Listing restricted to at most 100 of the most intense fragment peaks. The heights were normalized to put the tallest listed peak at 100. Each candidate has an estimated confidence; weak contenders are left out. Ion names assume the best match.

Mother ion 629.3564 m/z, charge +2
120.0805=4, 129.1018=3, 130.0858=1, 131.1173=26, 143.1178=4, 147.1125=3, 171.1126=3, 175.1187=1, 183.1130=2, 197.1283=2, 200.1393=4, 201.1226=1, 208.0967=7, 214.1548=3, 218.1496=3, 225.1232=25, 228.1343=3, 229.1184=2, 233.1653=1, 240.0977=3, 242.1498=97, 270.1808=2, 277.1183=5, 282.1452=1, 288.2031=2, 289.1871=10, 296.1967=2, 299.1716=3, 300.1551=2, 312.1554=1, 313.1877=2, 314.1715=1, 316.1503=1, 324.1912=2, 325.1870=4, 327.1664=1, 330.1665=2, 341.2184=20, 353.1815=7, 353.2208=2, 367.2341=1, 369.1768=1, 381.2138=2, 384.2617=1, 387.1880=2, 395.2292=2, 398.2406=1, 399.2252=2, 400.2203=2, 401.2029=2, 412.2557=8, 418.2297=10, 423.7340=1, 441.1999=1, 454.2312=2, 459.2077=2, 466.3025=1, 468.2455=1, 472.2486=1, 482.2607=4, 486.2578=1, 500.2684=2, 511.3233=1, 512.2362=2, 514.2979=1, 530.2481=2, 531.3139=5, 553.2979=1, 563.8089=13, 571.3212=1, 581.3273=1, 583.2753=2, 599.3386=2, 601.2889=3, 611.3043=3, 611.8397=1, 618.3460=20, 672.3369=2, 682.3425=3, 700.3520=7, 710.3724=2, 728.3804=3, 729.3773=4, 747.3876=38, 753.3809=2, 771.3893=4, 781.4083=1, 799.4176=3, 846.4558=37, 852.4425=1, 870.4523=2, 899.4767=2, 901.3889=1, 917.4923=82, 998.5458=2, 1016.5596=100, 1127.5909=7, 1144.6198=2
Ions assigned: 1016.5596 y10; 242.1498 b2; 917.4923 y9; 747.3876 y7; 846.4558 y8; 225.1232 b2-NH3; 341.2184 b3; 618.3460 y6; 563.8089 y11-H2O(2+); 418.2297 y4; 289.1871 y3; 412.2557 b4; 1127.5909 y11-NH3; 531.3139 y5; 729.3773 y7-H2O; 200.1393 y2-H2O; 143.1178 int(VA-CO); 171.1126 int(VA); 218.1496 y2; 214.1548 a2; 147.1125 y1; 129.1018 y1-H2O; 299.1716 int(QVA); 228.1343 int(QV); 270.1808 int(VAV); 401.2029 y4-NH3; 500.2684 y10-NH3(2+); 998.5458 y10-H2O; 387.1880 int(AVES); 1144.6198 y11; 400.2203 y4-H2O; 459.2077 int(ESLE); 395.2292 b4-NH3; 324.1912 b3-NH3; 229.1184 int(VE); 399.2252 int(VAVE); 899.4767 y9-H2O; 710.3724 b7-NH3; 300.1551 int(AVE); 330.1665 int(ESL); 511.3233 b5; 130.0858 y1-NH3; 312.1554 int(ESL-H2O); 282.1452 int(AVE-H2O); 384.2617 a4; 201.1226 y2-NH3; 316.1503 int(VES); 314.1715 int(LEA); 398.2406 int(QVAV); 423.7340 y8(2+)
Call: LQVAVESLEAAK [confident]
Modified residues: none
Formula: C55H96N14O19
Theoretical neutral mass: 1256.6976 Da
Intensity explained: 80%
Source protein: K(+) efflux antiporter 2 (KIW84_033671, A0A9D4XWH9)
Protein's organism: Pisum sativum

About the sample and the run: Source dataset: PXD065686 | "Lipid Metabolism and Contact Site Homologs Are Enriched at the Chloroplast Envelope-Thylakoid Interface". Source species: Lathyrus oleraceus. Sample details: material: chloroplast membrane fraction; extract: sucrose gradient membrane fraction, in-gel tryptic digest. Proteolysis was carried out with trypsin. For these measurements the instrument was Orbitrap Eclipse.